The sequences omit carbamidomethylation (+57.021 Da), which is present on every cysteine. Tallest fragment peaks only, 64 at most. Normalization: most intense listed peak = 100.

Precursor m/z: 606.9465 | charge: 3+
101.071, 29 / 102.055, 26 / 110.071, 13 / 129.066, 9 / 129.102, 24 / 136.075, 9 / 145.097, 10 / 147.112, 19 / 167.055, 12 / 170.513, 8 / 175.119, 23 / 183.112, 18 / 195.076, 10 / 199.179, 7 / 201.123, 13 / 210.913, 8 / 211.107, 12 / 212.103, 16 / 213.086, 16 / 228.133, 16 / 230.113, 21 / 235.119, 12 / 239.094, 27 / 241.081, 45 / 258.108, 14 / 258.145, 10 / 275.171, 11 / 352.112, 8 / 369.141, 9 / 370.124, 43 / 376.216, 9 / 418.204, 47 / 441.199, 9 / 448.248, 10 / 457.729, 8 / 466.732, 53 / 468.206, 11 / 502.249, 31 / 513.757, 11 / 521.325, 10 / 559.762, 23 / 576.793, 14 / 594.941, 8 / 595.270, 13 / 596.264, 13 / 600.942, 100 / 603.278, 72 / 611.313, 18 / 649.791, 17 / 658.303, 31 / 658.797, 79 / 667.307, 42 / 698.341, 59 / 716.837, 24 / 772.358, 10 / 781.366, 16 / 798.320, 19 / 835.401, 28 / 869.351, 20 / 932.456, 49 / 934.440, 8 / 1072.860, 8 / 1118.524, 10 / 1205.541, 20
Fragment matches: 175.119 y1+ | 448.248 y4+ | 611.313 y5+ | 698.341 y6+ | 835.401 y7+ | 418.204 y7++ | 932.456 y8+ | 466.732 y8++ | 502.249 y9++ | 1118.524 y10+ | 559.762 y10++ | 1205.541 y11+ | 603.278 y11++ | 667.307 y12++ | 716.837 y13++ | 781.366 y14++ | 258.108 b2+ | 457.729 y8-H2O++ | 658.303 y12-H2O++ | 658.797 y12-NH3++ | 772.358 y14-H2O++ | 241.081 b2-NH3+ | 369.141 b3-H2O+ | 370.124 b3-NH3+ | 468.206 b4-H2O+ | 596.264 b5-H2O+ | 798.320 b7-H2O+ | 869.351 b8-H2O+ | 101.071 a1+ | 230.113 a2+ | 600.942 prec-H2O+++ | 228.133 int. VQ | 235.119 int. PH | 102.055 immonium E | 110.071 immonium H | 136.075 immonium Y
Suggested sequence: QEEVQSDAPHSYTTAR
Assignment confidence: 99%
Modified residues: none
Formula: C75H115N23O30
Monoisotopic mass: 1817.8180 Da
Precursor mass error: -0.2 ppm
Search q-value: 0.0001
Taxon: Marchantia polymorpha
Residues the ladder does not order: Q1-E2, T13-A15

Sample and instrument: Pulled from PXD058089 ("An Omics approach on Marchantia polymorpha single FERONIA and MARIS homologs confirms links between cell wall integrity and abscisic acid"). This sample is of Marchantia polymorpha origin. Protein digestion was performed with trypsin. Instrument used: Q Exactive Plus. Fragmentation used: HCD.